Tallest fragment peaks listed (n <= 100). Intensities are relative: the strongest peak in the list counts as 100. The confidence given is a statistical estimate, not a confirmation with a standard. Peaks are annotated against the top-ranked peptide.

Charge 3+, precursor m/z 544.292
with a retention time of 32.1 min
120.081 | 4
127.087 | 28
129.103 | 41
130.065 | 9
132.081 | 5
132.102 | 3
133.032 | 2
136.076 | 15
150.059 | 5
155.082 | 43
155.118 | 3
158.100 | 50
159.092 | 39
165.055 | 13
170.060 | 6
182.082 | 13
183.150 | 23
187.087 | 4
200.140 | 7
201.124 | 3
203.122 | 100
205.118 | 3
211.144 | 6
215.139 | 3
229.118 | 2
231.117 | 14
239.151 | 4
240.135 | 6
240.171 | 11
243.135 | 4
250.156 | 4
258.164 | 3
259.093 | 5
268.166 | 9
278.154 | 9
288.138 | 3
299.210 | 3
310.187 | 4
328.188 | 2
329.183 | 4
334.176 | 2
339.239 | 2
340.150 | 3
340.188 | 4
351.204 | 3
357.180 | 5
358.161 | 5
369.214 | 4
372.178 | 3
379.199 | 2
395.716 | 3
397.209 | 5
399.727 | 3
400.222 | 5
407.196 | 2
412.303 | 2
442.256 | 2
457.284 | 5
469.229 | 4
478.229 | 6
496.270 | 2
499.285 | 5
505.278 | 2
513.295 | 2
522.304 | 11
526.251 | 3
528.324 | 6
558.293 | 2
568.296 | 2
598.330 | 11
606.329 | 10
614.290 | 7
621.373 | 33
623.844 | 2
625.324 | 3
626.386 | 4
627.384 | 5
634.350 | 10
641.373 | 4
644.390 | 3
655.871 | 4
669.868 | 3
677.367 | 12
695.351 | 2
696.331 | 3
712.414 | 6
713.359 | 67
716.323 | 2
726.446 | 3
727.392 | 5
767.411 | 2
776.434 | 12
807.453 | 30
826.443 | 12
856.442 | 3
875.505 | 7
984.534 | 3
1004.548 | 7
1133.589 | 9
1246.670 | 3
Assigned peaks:
y1 +M 150.059
y2 +K 278.154
y3 +E 407.196
y4 +A 478.229
y5 +K 606.329
y6 +A 677.367
y7 +V 776.434
y8 +V 875.505
y9 +E 1004.548
y10 +E 1133.589
y11 +I 1246.670
y11(2+) 623.844
b2 +MV 231.117
b3 +G 288.138
y10-H2O(2+) 558.293
a2 203.122
internal GPI 268.166
internal VAK 299.210
internal EVV 328.188
internal KAE 329.183
internal EEV-H2O 340.150
internal PIE 340.188
internal EEV 358.161
internal IEE 372.178
internal GPIE 397.209
internal AKAE 400.222
internal PIEE 469.229
internal PIEEV 568.296
Match: MVGPIEEVVAKAEKM (0.99)
PTMs: none
Calculated monoisotopic mass: 1629.8470 Da
Intensity explained: 28%
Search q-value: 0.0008
Protein: ATP synthase subunit beta (atpD, A0A0K2G7Z8)
Species: Nitrospira moscoviensis
Observed mass: 1629.854 Da
Order not shown by the fragments: M1-V2

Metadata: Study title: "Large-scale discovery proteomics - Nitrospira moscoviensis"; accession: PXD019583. This sample is of Nitrospira moscoviensis origin. Experimental condition: strain: M-1; genome: NZ_CP011801.1; material: cells; medium: NOB mineral salts medium with nitrite; setting: membrane bioreactor, steady state; extract: membrane protein fraction (DDM solubilised). Enzyme: chymotrypsin. Analysis was carried out on Q Exactive.